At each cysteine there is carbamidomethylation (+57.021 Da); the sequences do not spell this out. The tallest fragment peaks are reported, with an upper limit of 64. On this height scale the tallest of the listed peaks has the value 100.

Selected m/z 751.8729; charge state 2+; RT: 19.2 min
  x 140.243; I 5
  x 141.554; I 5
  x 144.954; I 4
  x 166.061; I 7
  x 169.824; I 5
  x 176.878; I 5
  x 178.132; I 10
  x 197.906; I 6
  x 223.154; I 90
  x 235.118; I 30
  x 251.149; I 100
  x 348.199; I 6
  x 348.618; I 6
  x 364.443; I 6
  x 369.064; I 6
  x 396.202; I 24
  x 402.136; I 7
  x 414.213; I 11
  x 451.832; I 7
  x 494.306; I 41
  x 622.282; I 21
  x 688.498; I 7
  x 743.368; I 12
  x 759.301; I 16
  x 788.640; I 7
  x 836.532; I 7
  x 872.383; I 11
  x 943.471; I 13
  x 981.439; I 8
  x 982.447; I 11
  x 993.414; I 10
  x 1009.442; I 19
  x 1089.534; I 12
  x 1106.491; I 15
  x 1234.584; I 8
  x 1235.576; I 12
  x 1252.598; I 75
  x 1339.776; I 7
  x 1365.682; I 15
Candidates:
  HLYEQSNHPHIK | 99%
Modified residues: none
Precursor mass error: -7.6 ppm
Source protein: Nucleoid-associated protein (Fjoh_4924, A5FA46)
Protein positions: 96-107
Assignments: 494.306 is y4, 1089.534 is y9, 1252.598 is y10, 1365.682 is y11, 251.149 is b2, 414.213 is b3, 872.383 is b7, 1009.442 is b8, 1106.491 is b9, 622.282 is b10++, 943.471 is y8-NH3, 1234.584 is y10-H2O, 1235.576 is y10-NH3, 396.202 is b3-H2O, 223.154 is a2, 743.368 is prec-NH3++, 235.118 is HP internal, 348.199 is PHI internal

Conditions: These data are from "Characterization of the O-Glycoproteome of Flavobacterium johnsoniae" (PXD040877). The origin of the sample is Flavobacterium johnsoniae UW101. Sample details: strain: UW101; material: soluble fraction; extract: SDS-PAGE gel bands, trypsin digest. Peptides were generated by digestion with trypsin. MS used: Orbitrap Fusion Lumos.